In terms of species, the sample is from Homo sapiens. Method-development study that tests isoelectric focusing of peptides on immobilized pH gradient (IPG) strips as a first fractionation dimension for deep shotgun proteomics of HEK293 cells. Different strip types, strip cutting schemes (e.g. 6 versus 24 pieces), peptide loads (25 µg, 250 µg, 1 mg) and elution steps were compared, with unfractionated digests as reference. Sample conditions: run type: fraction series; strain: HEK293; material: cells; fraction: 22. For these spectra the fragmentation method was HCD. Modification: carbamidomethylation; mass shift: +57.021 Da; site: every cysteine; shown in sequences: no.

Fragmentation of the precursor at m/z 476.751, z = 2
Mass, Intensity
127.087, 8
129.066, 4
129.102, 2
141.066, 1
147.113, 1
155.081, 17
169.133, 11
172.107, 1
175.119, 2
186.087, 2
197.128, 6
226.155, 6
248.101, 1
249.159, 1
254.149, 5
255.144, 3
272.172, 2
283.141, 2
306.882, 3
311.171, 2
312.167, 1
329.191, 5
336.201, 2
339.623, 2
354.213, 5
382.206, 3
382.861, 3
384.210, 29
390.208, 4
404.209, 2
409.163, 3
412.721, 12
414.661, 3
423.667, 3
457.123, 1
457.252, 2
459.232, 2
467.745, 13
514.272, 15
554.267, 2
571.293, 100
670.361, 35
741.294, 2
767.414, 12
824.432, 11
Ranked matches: {"GAGPVGGQGPR": "secure, 99%"}
Mods: none
Share of listed intensity explained: 88%
From protein: Splicing factor, proline- and glutamine-rich (SFPQ, P23246)
Organism: Homo sapiens
Observed mass: 951.487 Da
Interpreted peaks:
  175.119 y1
  272.172 y2
  329.191 y3
  457.252 y4
  514.272 y5
  571.293 y6
  670.361 y7
  767.414 y8
  384.210 y8^2
  824.432 y9
  412.721 y9^2
  129.066 b2
  186.087 b3
  283.141 b4
  382.206 b5
  255.144 y2-NH3
  312.167 y3-NH3
  554.267 y6-NH3
  404.209 y9-NH3^2
  354.213 a5
  467.745 precursor-H2O^2
  127.087 int GP-CO
  155.081 int GP
  169.133 int PV-CO
  197.128 int PV
  254.149 int GPV
  311.171 int GPVG